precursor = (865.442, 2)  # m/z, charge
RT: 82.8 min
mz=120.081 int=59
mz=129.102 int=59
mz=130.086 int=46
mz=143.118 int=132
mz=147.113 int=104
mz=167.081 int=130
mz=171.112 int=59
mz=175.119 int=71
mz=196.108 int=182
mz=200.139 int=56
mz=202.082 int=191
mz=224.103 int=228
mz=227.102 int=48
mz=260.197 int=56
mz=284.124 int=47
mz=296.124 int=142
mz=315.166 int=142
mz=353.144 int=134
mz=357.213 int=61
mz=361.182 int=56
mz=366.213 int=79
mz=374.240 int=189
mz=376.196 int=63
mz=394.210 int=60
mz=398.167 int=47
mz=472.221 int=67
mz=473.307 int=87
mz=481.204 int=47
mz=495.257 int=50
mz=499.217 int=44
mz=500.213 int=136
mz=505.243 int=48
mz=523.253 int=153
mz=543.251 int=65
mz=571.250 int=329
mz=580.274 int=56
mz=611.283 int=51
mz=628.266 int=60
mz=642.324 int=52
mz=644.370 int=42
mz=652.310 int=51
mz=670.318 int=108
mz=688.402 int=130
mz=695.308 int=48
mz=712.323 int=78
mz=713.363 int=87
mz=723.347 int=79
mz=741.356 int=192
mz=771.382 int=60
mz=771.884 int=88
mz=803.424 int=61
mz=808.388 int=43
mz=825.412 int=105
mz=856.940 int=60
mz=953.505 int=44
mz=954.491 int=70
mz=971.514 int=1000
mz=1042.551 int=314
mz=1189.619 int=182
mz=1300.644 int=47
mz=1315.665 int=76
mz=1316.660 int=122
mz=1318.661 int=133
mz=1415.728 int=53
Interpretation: SNLVDN[Deamidated]TNQVEVLQR
Assignment confidence: very low, 25%
Other possibilities: SNLVDNTN[Deamidated]QVEVLQR - very low, 25%; SNLVDNTNQ[Deamidated]VEVLQR - very low, 10%; SNLMRHHRVHTGER - very low, 5%; other - very low, 35%
Neutral mass: 1728.869 Da
Marked peaks under the best match: 202.082 is b_2; 315.166 is b_3; 1316.660 is y_11; 175.119 is y_1; 1415.728 is y_12; 644.370 is y_5

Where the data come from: Sampled organism(s): Mus musculus. Conditions of this sample: genotype: wild type. Peptides were generated by digestion with trypsin. The mass spectrometer used was Q Exactive Plus, with HCD as the fragmentation method.